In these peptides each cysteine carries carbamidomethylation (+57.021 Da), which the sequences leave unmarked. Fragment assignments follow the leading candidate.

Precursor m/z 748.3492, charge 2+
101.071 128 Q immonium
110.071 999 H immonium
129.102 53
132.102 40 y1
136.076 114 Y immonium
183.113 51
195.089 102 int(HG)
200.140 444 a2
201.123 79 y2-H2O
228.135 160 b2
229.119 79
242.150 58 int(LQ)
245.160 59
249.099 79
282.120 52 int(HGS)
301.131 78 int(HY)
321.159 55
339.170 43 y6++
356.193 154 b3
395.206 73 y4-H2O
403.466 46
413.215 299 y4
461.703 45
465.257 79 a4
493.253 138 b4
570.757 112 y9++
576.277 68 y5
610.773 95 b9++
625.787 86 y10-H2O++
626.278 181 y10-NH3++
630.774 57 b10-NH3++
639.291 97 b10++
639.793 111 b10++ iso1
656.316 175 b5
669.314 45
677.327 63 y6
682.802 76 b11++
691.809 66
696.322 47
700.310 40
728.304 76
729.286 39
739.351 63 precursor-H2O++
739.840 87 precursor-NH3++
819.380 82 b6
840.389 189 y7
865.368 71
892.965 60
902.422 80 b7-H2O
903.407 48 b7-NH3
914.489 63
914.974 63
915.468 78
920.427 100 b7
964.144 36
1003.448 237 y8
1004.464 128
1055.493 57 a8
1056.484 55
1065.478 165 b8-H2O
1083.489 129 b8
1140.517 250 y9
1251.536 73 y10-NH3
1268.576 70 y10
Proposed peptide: NLQHYYTYHGSL
Posterior probability: 0.99
Modified residues: none; Calculated mass: 1494.6892 Da; Bonds covered: 10 of 11; Protein match: Carbonic anhydrase 6 (CA6, P23280); Taxon: Homo sapiens; Observed mass: 1494.684 Da

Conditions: Derived from Homo sapiens. Fragmentation = HCD.